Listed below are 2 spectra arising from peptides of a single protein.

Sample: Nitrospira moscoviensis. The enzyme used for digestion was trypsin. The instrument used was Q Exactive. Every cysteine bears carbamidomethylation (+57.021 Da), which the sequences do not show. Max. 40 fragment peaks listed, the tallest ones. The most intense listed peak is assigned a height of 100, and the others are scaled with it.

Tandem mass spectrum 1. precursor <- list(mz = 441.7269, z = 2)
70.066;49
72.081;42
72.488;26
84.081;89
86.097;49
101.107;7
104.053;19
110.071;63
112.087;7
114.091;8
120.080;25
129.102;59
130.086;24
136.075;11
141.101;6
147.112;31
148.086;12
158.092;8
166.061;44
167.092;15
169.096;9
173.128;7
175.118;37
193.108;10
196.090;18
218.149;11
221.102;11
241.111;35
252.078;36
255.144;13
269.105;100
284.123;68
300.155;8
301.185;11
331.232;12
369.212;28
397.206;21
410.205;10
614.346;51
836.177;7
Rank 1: MHPADIAK (prob. 0.98)
Peak labels:
- 147.112: y1+
- 218.149: y2+
- 331.232: y3+
- 614.346: y6+
- 269.105: b2+
- 129.102: y1-H2O+
- 130.086: y1-NH3+
- 241.111: a2+
- 141.101: PA-CO internal
- 169.096: PA internal
- 284.123: PAD internal
- 300.155: ADI internal
- 397.206: PADI internal
- 70.066: imm P
- 84.081: imm K-NH3
- 86.097: imm L/I
- 101.107: imm K
- 104.053: imm M
- 110.071: imm H

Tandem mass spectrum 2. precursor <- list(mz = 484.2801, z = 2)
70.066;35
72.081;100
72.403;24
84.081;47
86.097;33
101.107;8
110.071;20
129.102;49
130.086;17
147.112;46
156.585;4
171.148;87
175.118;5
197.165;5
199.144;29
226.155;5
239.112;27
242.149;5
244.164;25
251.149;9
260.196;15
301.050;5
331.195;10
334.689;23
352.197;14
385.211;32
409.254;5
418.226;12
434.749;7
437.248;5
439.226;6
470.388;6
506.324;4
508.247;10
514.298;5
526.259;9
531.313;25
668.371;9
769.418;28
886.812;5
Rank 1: VVTHLSSPK (prob. 0.99)
Peak labels:
- 147.112: y1+
- 244.164: y2+
- 331.195: y3+
- 418.226: y4+
- 531.313: y5+
- 668.371: y6+
- 334.689: y6++
- 769.418: y7+
- 385.211: y7++
- 434.749: y8++
- 199.144: b2+
- 437.248: b4+
- 129.102: y1-H2O+
- 130.086: y1-NH3+
- 226.155: y2-H2O+
- 171.148: a2+
- 409.254: a4+
- 239.112: TH internal
- 251.149: HL internal
- 352.197: THL internal
- 439.226: THLS internal
- 70.066: imm P
- 72.081: imm V
- 84.081: imm K-NH3
- 86.097: imm L/I
- 101.107: imm K
- 110.071: imm H

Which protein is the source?
Magnesium transporter MgtE (mgtE, A0A0K2GGS2).

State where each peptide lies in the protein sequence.
MHPADIAK (66-73), VVTHLSSPK (74-82).

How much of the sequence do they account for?
That is 17 of 486 residues, so 3%.